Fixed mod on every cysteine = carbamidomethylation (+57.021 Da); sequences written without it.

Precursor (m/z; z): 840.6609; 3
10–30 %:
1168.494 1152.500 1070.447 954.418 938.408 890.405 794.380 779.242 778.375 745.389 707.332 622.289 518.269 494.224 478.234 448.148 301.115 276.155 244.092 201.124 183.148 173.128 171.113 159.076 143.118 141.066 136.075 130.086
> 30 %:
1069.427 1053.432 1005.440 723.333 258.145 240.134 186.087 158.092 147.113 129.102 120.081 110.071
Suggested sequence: NADM[Oxidation]SEDM[Oxidation]QQDAVDCATQAMEK
Certainty: uncertain, 60%
Close rivals: NADM[Oxidation]SEDMQQDAVDCATQAM[Oxidation]EK - uncertain, 40%
The site of the modification is ambiguous.
From protein: Dynein light chain 2, cytoplasmic (DYNLL2, Q96FJ2)
Position in protein: 10-31
Precursor neutral mass: 2518.961 Da
Fragment assignments for the first candidate:
* 129.102 = y1-H2O
* 130.086 = y1-NH3
* 147.113 = y1
* 158.092 = a2
* 186.087 = b2
* 258.145 = y2-H2O
* 276.155 = y2
* 301.115 = b3
* 448.148 = b4
* 478.234 = y4
* 707.332 = y6
* 778.375 = y7
* 779.242 = b7
* 938.408 = y8
* 1053.432 = y9
* 1152.500 = y10

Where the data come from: The study's record names Homo sapiens and Mus musculus. The sample: strain: C57BL/6; material: cerebellum; genotype: wild type; extract: whole tissue lysate (8 M urea); method: Orbitrap Exploris 480. Protease for the digest: trypsin. Fragmentation | HCD.